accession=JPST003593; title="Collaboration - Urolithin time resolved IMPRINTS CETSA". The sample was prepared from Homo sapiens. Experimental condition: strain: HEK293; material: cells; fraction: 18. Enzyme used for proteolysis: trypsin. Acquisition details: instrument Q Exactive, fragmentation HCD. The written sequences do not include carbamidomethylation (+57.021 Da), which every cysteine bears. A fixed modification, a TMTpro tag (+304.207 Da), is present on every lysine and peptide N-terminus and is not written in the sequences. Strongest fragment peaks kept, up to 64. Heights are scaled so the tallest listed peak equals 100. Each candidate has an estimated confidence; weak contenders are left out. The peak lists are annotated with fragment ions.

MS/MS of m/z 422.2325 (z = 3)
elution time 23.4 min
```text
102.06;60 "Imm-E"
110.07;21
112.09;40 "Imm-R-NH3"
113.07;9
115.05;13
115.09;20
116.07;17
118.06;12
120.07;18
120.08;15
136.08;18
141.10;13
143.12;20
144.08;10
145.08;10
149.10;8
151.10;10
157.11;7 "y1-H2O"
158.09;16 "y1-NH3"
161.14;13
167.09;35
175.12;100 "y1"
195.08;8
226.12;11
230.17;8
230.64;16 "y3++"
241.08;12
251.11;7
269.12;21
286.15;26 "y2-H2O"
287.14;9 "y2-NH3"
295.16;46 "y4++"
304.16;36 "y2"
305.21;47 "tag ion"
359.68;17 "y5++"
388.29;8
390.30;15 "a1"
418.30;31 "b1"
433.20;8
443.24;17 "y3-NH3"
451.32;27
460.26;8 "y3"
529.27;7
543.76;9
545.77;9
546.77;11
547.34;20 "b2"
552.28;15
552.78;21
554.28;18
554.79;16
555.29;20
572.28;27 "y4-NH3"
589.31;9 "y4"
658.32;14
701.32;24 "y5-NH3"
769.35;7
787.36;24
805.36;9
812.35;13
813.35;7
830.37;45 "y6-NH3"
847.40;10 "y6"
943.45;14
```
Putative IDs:
1. LEEERER	almost certain
Mods: only the fixed ones | Formula: C46[13C]7H90N14[15N]2O19 | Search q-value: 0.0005 | Order not shown by the fragments: none